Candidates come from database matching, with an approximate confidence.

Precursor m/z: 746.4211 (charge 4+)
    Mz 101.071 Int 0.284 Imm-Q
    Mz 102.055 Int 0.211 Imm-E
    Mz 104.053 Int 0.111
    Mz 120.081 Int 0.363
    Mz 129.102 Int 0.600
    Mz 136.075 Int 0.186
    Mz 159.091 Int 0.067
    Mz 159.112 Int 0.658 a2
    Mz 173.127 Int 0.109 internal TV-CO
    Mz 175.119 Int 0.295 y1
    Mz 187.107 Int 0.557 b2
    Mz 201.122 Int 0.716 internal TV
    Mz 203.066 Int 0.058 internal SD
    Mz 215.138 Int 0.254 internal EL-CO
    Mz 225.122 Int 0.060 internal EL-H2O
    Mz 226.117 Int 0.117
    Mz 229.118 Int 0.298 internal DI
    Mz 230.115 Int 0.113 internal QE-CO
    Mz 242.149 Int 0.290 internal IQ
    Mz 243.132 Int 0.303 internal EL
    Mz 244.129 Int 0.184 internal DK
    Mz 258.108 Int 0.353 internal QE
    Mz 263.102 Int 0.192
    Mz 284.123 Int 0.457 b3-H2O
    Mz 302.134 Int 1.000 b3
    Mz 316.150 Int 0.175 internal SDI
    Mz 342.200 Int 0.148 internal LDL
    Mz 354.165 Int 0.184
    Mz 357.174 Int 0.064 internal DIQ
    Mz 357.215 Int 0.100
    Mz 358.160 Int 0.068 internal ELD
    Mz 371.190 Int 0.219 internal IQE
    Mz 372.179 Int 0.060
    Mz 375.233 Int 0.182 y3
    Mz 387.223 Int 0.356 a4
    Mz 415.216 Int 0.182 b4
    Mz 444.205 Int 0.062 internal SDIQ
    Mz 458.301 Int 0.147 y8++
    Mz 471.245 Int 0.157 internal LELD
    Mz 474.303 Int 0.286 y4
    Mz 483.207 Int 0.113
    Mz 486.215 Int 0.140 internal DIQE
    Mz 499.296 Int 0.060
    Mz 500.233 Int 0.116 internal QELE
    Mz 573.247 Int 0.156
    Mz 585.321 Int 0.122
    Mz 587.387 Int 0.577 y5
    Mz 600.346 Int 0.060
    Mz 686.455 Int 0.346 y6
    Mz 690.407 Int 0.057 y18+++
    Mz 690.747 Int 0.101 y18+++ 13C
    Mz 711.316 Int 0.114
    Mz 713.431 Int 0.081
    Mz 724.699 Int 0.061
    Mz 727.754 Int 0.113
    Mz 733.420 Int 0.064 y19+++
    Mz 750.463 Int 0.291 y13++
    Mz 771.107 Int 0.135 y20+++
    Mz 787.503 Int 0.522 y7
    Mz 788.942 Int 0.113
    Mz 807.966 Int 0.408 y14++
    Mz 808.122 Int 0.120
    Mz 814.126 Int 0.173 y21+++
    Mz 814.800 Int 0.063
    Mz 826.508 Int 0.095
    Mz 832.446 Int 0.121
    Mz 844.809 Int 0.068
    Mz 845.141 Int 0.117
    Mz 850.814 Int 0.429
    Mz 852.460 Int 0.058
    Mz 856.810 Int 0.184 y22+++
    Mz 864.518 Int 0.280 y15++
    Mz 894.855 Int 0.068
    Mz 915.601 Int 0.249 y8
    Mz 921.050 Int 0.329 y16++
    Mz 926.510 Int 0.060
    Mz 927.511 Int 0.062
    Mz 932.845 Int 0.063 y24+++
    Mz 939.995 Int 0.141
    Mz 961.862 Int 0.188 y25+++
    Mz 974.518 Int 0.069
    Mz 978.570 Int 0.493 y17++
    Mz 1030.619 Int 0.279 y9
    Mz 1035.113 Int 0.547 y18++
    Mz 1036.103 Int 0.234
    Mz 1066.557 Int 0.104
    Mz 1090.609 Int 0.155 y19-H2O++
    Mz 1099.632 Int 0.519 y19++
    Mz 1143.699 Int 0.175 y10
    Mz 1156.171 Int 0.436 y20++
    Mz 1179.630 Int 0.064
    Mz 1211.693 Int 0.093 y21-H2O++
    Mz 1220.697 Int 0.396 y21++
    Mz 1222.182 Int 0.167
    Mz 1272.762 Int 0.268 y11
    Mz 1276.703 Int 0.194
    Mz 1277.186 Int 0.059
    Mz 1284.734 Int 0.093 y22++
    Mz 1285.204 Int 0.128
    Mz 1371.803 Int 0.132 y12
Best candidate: VSDIQELELDLIDKVEIDKTVLVTVR [almost certain]
PTMs: none | Molecular formula: C132H228N32O45 | Calculated mass: 2981.6536 Da | Error: +0.6 ppm | Share of listed intensity explained: 75% | Bond coverage: 24 of 25 | Source protein: Nuclear pore membrane glycoprotein 210-like (NUP210L, Q5VU65) | Species: Homo sapiens | Stretches of unproven order: T24-V25

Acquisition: The sample was prepared from Homo sapiens. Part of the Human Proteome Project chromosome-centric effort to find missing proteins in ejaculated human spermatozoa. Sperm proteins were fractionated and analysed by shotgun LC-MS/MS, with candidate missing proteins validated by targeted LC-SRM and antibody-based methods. Experimental condition: material: ejaculated spermatozoa. Enzyme used for proteolysis: trypsin. Peptide fragmentation: HCD.